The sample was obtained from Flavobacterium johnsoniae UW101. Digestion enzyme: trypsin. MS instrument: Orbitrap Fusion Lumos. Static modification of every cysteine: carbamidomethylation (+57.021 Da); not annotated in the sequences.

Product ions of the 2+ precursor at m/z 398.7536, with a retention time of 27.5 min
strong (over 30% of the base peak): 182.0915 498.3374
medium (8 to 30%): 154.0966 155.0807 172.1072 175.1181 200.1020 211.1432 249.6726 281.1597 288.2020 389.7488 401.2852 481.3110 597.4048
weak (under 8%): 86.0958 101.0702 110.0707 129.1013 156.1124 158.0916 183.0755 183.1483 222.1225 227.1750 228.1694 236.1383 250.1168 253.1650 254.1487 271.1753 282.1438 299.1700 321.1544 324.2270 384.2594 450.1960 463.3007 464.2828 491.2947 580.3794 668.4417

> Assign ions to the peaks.
y1 +R (175.1181); y2 +I (288.2020); y3 +L (401.2852); y4 +P (498.3374); y4^2 (249.6726); y5 +V (597.4048); y6 +A (668.4417); b2 +QA (200.1020); b3 +V (299.1700); y1-NH3 (158.0916); y3-NH3 (384.2594); y4-NH3 (481.3110); y5-NH3 (580.3794); b2-H2O (182.0915); b2-NH3 (183.0755); b3-H2O (281.1597); b3-NH3 (282.1438); b5-H2O (491.2947); a1 (101.0702); a2 (172.1072); a3 (271.1753); prec-H2O^2 (389.7488); int(PL-CO) (183.1483); int(PL) (211.1432); int(LI) (227.1750); int(PLI) (324.2270); immonium L/I (86.0958)

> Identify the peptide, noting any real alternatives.
QAVPLIR, probability 99%

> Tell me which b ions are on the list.
b2 and b3.

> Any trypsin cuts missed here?
No site was missed.